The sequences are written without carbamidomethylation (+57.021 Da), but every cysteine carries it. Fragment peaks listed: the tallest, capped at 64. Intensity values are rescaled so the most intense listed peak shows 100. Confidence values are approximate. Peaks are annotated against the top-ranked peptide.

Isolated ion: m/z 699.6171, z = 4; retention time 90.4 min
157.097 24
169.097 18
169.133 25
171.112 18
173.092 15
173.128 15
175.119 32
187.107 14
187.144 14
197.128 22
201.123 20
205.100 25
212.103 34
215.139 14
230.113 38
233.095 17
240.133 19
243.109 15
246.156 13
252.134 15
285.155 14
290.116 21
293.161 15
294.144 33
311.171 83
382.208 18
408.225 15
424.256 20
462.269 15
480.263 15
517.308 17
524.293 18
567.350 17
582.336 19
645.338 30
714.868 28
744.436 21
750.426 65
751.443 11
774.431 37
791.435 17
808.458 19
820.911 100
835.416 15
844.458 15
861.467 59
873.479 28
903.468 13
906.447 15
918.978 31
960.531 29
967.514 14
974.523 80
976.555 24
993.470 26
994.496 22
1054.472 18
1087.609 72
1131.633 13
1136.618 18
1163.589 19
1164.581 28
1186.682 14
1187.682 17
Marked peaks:
- y1+ +R, 175.119
- y2+ +A, 246.156
- y8+, 774.431
- y10++ +QG, 480.263
- y14++, 714.868
- y16++ +PD, 820.911
- y19++ +PPV, 967.514
- y19+++, 645.338
- b8+, 791.435
- b18++, 918.978
- y20-NH3++, 994.496
- b9-H2O+, 844.458
- a2+, 171.112
- internal PPPAV, 462.269
Proposed peptide: TPPPAVVEAPPVPDTDRPQGAAMLAAAR (prob. 0.90)
Modifications: none | Calculated mass: 2794.4436 Da | Mass error: -1.5 ppm | Matched intensity: 24% | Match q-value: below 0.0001 | Source protein: TIGR01620 family protein (SPO3140, Q5LNR3) | Protein's organism: Ruegeria pomeroyi | Observed mass: 2794.439 Da
Looks chimeric with: NPVLTENLTGLAR [z=2] - b2+ 212.103, b3+ 311.171, b4+ 424.256, y5+ 517.308, y7+ 744.436, y8+ 873.479, y9+ 974.523, y10+ 1087.609, y11+ 1186.682

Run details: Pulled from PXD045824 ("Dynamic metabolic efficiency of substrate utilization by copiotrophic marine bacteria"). The study covers Alteromonas macleodii and Ruegeria pomeroyi DSS-3. Sample conditions: strain: DSS-3; material: cells; medium: acetate. Digestion was done with trypsin. Recorded on Orbitrap Fusion.